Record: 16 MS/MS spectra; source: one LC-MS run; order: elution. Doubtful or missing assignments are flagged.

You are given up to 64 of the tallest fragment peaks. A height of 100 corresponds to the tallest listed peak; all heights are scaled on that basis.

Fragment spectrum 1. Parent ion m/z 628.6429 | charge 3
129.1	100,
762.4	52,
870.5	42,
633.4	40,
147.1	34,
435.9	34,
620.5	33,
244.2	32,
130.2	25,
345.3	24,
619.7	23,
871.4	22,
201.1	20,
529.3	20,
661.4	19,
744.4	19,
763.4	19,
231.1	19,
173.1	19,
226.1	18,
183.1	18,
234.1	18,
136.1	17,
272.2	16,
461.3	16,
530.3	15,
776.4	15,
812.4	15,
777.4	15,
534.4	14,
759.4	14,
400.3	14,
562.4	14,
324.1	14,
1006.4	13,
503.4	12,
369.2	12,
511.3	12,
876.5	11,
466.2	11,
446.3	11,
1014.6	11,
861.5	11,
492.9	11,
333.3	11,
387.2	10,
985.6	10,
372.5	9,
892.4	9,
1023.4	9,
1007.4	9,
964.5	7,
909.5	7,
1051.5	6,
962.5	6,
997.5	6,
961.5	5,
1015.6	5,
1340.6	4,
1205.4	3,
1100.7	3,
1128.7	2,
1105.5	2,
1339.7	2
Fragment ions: 147.1: y1, 234.1: y2, 333.3: y3, 461.3: y4, 231.1: y4++, 633.4: y6, 762.4: y7, 861.5: y8, 1205.4: y11, 909.5: b7, 1023.4: b8, 129.1: y1-H2O, 744.4: y7-H2O, 387.2: b3-NH3, 661.4: b5-H2O, 892.4: b7-NH3, 1006.4: b8-NH3, 503.4: b8-H2O++, 1105.5: b9-NH3, 776.4: b13++ or b6-H2O, 763.4: y7 isotope, 1007.4: b8-NH3 isotope
What it could be:
1) QFKFQDDNVEGDKVSK (0.99)
PTMs: none
Error: +0.4 ppm
Explained intensity: 42%
Bonds covered: 9 of 15
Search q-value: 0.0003

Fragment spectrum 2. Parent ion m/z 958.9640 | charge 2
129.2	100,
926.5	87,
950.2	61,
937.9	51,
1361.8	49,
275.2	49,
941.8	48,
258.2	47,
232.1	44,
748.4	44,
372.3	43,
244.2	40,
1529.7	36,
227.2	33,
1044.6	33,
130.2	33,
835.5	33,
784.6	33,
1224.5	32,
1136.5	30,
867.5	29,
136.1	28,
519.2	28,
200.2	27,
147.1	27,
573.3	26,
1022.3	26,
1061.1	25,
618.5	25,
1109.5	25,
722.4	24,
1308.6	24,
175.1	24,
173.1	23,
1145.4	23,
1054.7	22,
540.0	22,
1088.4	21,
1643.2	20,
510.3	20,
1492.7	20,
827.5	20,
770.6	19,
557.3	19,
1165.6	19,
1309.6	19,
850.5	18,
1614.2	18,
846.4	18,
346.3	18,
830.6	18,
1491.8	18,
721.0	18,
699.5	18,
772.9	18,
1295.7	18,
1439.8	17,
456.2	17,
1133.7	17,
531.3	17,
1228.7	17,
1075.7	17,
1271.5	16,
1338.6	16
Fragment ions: 147.1: y1, 275.2: y2, 372.3: y3, 573.3: y5, 1044.6: y9, 1228.7: y11, 618.5: b6, 129.2: y1-H2O, 258.2: y2-NH3, 950.2: precursor-H2O++
What it could be:
1) TENSGEALAKVEDSNPQK (0.80)

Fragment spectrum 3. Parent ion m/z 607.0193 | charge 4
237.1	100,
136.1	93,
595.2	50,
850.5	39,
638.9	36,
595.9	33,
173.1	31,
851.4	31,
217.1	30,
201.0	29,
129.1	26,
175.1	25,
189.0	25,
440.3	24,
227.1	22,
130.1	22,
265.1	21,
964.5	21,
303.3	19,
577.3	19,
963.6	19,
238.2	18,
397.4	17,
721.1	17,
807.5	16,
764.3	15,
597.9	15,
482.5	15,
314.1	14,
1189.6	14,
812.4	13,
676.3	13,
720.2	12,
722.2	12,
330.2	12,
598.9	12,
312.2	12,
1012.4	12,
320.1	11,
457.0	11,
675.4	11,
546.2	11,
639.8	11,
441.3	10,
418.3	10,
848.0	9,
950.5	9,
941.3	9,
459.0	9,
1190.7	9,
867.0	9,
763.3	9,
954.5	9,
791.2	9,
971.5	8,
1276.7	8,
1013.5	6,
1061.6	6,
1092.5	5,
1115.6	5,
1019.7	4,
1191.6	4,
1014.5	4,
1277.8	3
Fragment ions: 303.3: y2, 440.3: y3, 577.3: y4, 763.3: y5, 850.5: y6, 963.6: y7, 482.5: y7++, 1092.5: y8, 1189.6: y9, 595.2: y9++, 1276.7: y10, 638.9: y10++, 720.2: y11++, 265.1: b2, 129.1: y1-H2O, 848.0: y14-H2O++, 237.1: a2, 136.1: imm(Y), 1190.7: y9 isotope, 1277.8: y10 isotope
What it could be:
1) TYSECEDGTYSPEISWHHRK (0.90)

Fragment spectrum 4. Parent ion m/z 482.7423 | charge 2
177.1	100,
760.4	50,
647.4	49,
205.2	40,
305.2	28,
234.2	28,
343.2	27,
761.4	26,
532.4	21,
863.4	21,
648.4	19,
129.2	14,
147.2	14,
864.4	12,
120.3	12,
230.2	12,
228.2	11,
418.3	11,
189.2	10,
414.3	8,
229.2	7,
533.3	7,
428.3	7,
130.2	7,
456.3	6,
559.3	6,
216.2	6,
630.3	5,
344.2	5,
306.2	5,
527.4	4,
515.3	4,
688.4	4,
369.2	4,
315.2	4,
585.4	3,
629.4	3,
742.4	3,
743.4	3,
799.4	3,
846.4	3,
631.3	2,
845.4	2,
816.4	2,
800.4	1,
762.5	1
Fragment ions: 147.2: y1, 234.2: y2, 305.2: y3, 418.3: y4, 532.4: y5, 647.4: y6, 760.4: y7, 863.4: y8, 205.2: b2, 129.2: y1-H2O, 216.2: y2-H2O, 515.3: y5-NH3, 629.4: y6-H2O, 630.3: y6-NH3, 315.2: y6-H2O++, 742.4: y7-H2O, 845.4: y8-H2O, 846.4: y8-NH3, 177.1: a2, 533.3: y5 isotope, 631.3: y6-NH3 isotope, 648.4: y6 isotope, 761.4: y7 isotope, 864.4: y8 isotope
What it could be:
1) TCLDNLASK (0.90)

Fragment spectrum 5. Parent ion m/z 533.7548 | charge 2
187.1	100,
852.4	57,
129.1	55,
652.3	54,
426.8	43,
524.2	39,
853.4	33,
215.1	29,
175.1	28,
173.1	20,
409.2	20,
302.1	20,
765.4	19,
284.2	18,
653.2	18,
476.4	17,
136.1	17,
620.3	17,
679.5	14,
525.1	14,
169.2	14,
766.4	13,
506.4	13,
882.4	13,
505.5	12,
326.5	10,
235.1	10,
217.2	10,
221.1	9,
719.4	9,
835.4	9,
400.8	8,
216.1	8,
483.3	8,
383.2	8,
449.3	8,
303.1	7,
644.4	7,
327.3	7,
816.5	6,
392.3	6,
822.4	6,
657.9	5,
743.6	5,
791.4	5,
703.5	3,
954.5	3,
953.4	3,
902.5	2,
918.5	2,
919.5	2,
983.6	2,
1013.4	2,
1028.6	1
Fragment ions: 175.1: y1, 409.2: y3, 524.2: y4, 652.3: y5, 765.4: y6, 383.2: y6++, 852.4: y7, 426.8: y7++, 476.4: y8++, 215.1: b2, 302.1: b3, 835.4: y7-NH3, 284.2: b3-H2O, 187.1: a2, 525.1: y4 isotope, 653.2: y5 isotope, 853.4: y7 isotope
What it could be:
1) DVSLKDCMR (0.90)

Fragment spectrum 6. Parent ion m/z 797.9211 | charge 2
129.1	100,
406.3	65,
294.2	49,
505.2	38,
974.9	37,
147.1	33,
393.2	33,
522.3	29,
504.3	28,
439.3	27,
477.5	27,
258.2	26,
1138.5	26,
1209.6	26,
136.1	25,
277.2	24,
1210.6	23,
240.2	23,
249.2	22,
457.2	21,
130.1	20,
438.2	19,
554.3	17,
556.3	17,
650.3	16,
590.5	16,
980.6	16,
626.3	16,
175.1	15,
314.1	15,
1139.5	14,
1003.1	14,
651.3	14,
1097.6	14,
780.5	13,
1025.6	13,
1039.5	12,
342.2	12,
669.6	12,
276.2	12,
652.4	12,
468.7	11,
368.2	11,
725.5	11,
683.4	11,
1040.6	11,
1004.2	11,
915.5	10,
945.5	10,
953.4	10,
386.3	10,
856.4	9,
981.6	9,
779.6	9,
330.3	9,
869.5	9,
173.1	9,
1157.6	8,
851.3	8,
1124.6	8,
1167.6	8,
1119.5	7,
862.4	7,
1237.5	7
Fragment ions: 147.1: y1, 438.2: y3, 1039.5: y8, 1138.5: y9, 1209.6: y10, 669.6: y11++, 258.2: b3, 386.3: b4, 457.2: b5, 556.3: b6, 915.5: b9, 1157.6: b11, 129.1: y1-H2O, 240.2: b3-H2O, 368.2: b4-H2O, 439.3: b5-H2O, 136.1: imm(Y), 1210.6: y10 isotope
What it could be:
1) SGLKAVETELEYQK (0.99)
PTMs: none
Error: +1.7 ppm
Explained intensity: 36%
Bonds covered: 7 of 13
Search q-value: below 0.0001

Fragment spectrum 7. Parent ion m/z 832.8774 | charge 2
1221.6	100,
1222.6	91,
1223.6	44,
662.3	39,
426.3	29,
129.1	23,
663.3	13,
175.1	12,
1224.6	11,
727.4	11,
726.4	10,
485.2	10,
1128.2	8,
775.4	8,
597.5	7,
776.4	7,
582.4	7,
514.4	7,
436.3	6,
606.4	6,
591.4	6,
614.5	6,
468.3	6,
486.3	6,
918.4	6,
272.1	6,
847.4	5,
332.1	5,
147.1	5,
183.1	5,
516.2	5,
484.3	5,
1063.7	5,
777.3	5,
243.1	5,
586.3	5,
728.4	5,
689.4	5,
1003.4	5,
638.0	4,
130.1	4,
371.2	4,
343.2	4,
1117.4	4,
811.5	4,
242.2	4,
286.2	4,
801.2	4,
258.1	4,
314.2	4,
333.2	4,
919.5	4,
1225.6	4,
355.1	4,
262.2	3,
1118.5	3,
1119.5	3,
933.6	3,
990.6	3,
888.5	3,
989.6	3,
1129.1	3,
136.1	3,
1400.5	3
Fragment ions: 262.2: y2, 333.2: y3, 775.4: y7, 888.5: y8, 175.1: b2, 777.3: b8, 129.1: y1-H2O, 258.1: b3-H2O, 662.3: y6 or b7
What it could be:
1) SSTSNANDIIPECADK (0.90)

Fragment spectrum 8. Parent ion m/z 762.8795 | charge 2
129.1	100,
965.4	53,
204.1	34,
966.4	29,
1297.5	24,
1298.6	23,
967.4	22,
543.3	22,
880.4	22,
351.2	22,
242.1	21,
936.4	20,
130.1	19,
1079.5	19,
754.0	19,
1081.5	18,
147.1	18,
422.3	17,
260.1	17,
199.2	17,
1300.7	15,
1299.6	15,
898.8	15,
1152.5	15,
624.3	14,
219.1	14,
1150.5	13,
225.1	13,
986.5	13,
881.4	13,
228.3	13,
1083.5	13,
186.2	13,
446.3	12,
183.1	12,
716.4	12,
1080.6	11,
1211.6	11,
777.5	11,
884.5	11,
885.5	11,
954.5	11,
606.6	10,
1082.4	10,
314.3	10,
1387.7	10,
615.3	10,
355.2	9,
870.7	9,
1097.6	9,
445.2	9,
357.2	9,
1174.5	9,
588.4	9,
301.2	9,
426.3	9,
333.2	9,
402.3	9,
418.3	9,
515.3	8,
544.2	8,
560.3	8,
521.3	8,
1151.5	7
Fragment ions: 147.1: y1, 204.1: y2, 351.2: y3, 422.3: y4, 521.3: y5, 624.3: y6, 965.4: y9, 1079.5: y10, 1150.5: y11, 1297.5: y12, 228.3: b2, 446.3: b4, 560.3: b5, 1174.5: b11, 129.1: y1-H2O, 186.2: y2-H2O, 333.2: y3-H2O, 357.2: b3-H2O, 543.3: b5-NH3, 884.5: b8-NH3, 986.5: b9-H2O, 418.3: a4, 754.0: precursor-H2O++, 544.2: b5-NH3 isotope, 966.4: y9 isotope, 1080.6: y10 isotope, 1151.5: y11 isotope, 1298.6: y12 isotope
What it could be:
1) KVFANPEDCVAFGK (0.90)

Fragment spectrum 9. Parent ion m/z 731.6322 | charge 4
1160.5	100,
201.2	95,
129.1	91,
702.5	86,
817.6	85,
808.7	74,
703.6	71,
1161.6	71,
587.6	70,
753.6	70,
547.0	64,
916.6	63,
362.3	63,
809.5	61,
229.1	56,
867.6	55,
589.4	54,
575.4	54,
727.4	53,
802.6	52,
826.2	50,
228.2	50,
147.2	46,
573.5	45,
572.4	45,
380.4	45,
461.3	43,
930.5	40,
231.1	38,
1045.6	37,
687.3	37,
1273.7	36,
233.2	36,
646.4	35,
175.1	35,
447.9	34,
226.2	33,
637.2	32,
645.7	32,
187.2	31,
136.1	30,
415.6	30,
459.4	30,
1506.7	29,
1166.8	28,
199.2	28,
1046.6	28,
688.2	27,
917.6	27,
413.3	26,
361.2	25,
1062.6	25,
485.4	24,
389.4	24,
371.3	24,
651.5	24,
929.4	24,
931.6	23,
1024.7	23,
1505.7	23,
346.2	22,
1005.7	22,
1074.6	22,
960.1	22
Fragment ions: 147.2: y1, 362.3: y3, 461.3: y4, 589.4: y5, 702.5: y6, 1045.6: y9, 1160.5: y10, 1273.7: y11, 1505.7: y13, 753.6: y13++, 817.6: y14++, 960.1: y17++, 1024.7: y18++, 229.1: b2, 389.4: b7++, 1005.7: b9, 547.0: b10++, 826.2: b15++, 129.1: y1-H2O, 201.2: a2, 916.6: y8 or y16++, 727.4: precursor-H2O++++, 1046.6: y9 isotope, 1161.6: y10 isotope
What it could be:
1) EVVKHPSVESVVQCEIDEDVIQVSKK (0.90)

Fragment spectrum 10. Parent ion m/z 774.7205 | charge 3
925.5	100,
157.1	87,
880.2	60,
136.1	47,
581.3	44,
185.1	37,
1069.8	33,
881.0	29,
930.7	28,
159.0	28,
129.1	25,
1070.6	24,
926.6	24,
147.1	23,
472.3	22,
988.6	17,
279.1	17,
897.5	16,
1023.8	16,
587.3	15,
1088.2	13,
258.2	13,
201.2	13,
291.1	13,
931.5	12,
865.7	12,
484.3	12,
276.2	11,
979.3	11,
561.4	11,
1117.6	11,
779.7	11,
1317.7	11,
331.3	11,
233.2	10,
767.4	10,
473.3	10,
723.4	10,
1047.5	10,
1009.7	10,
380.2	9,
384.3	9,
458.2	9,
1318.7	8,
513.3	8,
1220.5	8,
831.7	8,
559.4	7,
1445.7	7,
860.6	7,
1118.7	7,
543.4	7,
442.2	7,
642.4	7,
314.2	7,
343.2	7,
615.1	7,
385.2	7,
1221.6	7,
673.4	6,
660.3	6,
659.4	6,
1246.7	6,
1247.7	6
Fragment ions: 147.1: y1, 331.3: y3, 587.3: y5, 1117.6: y9, 559.4: y9++, 1246.7: y10, 1317.7: y11, 659.4: y11++, 1445.7: y12, 723.4: y12++, 831.7: y14++, 880.2: y15++, 930.7: y16++, 1069.8: y18++, 185.1: b2, 129.1: y1-H2O, 314.2: y3-NH3, 442.2: y4-NH3, 157.1: a2, 136.1: imm(Y), 159.0: imm(W), 1118.7: y9 isotope, 1247.7: y10 isotope, 1318.7: y11 isotope
What it could be:
1) AIYDTPCIQAESEKWQQALK (0.90)

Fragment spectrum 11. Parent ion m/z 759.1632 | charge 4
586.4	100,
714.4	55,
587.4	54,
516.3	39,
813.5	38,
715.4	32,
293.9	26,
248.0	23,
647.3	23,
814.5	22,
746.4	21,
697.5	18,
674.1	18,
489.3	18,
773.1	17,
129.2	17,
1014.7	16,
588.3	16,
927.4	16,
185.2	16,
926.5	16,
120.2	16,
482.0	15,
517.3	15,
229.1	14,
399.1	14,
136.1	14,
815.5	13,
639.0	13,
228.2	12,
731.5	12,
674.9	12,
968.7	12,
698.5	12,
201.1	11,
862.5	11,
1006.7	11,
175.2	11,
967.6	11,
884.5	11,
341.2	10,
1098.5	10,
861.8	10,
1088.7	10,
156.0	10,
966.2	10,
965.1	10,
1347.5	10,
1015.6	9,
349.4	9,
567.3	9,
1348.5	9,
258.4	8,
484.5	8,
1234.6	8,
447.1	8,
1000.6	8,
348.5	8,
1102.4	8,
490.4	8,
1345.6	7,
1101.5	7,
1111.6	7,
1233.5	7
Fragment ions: 516.3: y6, 647.3: y7, 746.4: y8, 1006.7: y10, 1234.6: y12, 968.7: y19++, 201.1: b3++, 884.5: b7, 1098.5: b9, 965.1: b17++, 1014.7: b18++, 1345.6: y13-NH3, 967.6: b8-H2O, 120.2: imm(F), 517.3: y6 isotope
What it could be:
1) FRPLQLETINVTMAGKEVFLVMPTGGGK (0.90)
PTMs: none
Error: +1.5 ppm
Explained intensity: 21%
Bonds covered: 9 of 27
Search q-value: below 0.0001

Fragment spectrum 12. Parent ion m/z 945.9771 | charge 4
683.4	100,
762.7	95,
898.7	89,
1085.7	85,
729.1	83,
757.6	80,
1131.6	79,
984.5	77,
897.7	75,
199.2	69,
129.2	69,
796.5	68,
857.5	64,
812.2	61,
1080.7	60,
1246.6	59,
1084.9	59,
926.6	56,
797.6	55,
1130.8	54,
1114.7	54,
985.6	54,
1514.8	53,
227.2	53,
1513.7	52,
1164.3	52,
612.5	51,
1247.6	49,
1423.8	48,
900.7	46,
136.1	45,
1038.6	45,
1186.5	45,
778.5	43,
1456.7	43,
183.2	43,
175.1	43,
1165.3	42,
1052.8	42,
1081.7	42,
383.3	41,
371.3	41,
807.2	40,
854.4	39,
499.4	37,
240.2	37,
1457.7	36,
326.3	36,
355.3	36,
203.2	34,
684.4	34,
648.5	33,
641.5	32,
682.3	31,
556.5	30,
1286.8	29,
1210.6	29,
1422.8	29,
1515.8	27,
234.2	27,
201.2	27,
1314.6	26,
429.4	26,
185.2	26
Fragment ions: 234.2: y2, 371.3: y3, 499.4: y4, 612.5: y5, 683.4: y6, 796.5: y7, 984.5: y9, 1131.6: y10, 1246.6: y11, 1456.7: y13, 729.1: y13++, 1513.7: y14, 757.6: y14++, 1038.6: y30+++, 203.2: b2, 854.4: b8, 556.5: b10++, 1210.6: b11, 1084.9: b21++, 129.2: y1-H2O, 185.2: b2-H2O, 175.1: a2, 684.4: y6 isotope, 985.6: y9 isotope, 1247.6: y11 isotope, 1457.7: y13 isotope, 1514.8: y14 isotope
What it could be:
1) MAINHTGEKEVLEAVGSCLGEVGPIDFSTIAIQHSK (0.90)

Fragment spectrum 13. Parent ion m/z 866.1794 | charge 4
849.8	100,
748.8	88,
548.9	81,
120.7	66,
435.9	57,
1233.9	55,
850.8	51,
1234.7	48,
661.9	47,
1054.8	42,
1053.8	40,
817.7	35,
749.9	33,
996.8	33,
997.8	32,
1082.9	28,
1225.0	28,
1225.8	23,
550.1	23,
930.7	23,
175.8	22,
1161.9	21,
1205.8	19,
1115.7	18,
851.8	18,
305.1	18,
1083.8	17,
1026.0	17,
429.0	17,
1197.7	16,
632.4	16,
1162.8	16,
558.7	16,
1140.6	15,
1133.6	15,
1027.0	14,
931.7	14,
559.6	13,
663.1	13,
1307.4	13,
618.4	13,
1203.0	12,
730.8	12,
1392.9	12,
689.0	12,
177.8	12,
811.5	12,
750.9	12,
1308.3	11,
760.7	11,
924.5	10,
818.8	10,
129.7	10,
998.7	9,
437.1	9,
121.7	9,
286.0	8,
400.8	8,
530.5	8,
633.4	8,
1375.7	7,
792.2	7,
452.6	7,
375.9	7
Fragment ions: 748.8: y6, 849.8: y7, 996.8: y8, 1053.8: y9, 1140.6: y10, 1197.7: y11, 1203.0: y23++, 760.7: b7, 817.7: b8, 930.7: b9, 1115.7: b11, 558.7: b11++, 1375.7: b13, 811.5: b15++, 1026.0: b19++, 1082.9: b21++, 1161.9: b23++, 1233.9: b25++, 1307.4: b26++, 530.5: y4-H2O, 1225.0: b25-H2O++, 749.9: y6 isotope, 818.8: b8 isotope, 850.8: y7 isotope, 931.7: b9 isotope
What it could be:
1) KLADQCTGLQGFLVFHSFGGGTGSGFTSLLMER (0.90)

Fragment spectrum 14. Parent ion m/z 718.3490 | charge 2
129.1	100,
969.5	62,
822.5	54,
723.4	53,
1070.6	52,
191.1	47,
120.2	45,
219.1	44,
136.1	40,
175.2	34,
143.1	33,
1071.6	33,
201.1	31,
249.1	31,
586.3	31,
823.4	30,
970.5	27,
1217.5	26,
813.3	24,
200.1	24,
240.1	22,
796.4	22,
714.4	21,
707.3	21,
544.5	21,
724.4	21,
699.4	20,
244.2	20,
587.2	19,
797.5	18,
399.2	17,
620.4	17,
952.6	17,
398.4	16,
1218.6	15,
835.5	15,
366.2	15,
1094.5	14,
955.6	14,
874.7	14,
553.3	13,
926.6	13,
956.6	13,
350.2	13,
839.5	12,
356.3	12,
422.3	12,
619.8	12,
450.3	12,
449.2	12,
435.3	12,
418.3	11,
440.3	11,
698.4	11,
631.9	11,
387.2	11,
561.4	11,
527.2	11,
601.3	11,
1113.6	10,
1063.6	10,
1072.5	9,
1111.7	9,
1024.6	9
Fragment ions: 175.2: y1, 435.3: y3, 620.4: y5, 723.4: y6, 822.5: y7, 969.5: y8, 1070.6: y9, 1217.5: y10, 219.1: b2, 366.2: b3, 418.3: y3-NH3, 201.1: b2-H2O, 449.2: b4-H2O, 191.1: a2, 586.3: a5, 120.2: imm(F), 724.4: y6 isotope, 823.4: y7 isotope, 970.5: y8 isotope, 1071.6: y9 isotope, 1218.6: y10 isotope
What it could be:
1) SMFTFVCGQLFR (0.90)

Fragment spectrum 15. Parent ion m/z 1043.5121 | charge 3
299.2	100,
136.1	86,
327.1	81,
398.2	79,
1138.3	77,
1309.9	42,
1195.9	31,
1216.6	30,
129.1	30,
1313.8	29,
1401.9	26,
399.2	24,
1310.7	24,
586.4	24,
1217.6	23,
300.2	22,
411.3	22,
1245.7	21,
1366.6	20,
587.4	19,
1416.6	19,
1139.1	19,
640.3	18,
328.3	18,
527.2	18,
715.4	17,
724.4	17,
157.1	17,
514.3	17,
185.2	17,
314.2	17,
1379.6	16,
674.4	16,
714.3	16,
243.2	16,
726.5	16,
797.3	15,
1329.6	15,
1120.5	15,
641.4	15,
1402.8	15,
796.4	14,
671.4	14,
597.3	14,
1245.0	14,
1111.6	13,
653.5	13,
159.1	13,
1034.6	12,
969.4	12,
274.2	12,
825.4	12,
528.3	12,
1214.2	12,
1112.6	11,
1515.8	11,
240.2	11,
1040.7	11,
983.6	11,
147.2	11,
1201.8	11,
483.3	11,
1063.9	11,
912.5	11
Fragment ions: 147.2: y1, 411.3: y3, 597.3: y4, 726.5: y5, 825.4: y6, 1216.6: y9, 1379.6: y10, 983.6: y15++, 1138.3: y18++, 1195.9: y19++, 1309.9: y21++, 1366.6: y22++, 1401.9: y23++, 327.1: b2, 398.2: b3, 640.3: b5, 129.1: y1-H2O, 299.2: a2, 483.3: a4, 136.1: imm(Y), 159.1: imm(W), 399.2: b3 isotope, 1217.6: y9 isotope
What it could be:
1) YYAIEVDPVLTVEEKYPYMVEWYTK (0.99)
PTMs: none
Error: +0.1 ppm
Explained intensity: 55%
Bonds covered: 14 of 24
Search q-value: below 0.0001

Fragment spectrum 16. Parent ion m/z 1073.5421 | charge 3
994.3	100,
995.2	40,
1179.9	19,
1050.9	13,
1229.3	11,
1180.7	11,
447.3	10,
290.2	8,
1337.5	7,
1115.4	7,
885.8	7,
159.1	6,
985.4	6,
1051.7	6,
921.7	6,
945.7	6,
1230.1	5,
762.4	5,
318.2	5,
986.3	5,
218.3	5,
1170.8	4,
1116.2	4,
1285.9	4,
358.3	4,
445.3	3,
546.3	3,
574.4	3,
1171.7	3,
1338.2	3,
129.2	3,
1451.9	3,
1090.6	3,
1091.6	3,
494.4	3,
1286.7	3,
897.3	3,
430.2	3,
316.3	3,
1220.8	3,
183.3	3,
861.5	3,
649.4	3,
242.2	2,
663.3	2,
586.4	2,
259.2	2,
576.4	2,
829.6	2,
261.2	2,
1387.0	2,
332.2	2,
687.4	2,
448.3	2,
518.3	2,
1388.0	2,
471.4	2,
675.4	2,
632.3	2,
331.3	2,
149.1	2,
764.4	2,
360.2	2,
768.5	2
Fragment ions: 218.3: y2, 331.3: y3, 494.4: y4, 764.4: y7, 1090.6: y10, 897.3: y16++, 945.7: y17++, 994.3: y18++, 1050.9: y19++, 1115.4: y20++, 1179.9: y21++, 1229.3: y22++, 1337.5: y24++, 1387.0: y25++, 318.2: b2, 447.3: b3, 546.3: b4, 649.4: b5, 762.4: b6, 861.5: b7, 129.2: y1-H2O, 576.4: y5-NH3, 290.2: a2, 448.3: b3 isotope
What it could be:
1) WMEVCLVEELPPTTELEEGLRNGVYLAK (0.90)

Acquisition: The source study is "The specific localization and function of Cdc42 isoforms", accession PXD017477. This sample is of Homo sapiens origin. Recorded for this sample: strain: HEK; material: cell lysate; extract: GFP-Trap immunoprecipitation, on-bead trypsin/LysC digest; time: 2 days after transfection. Digestion was done with trypsin. Peptides were fragmented with HCD and the spectra were recorded on Orbitrap Fusion. Fragment tolerance: 0.5 m/z.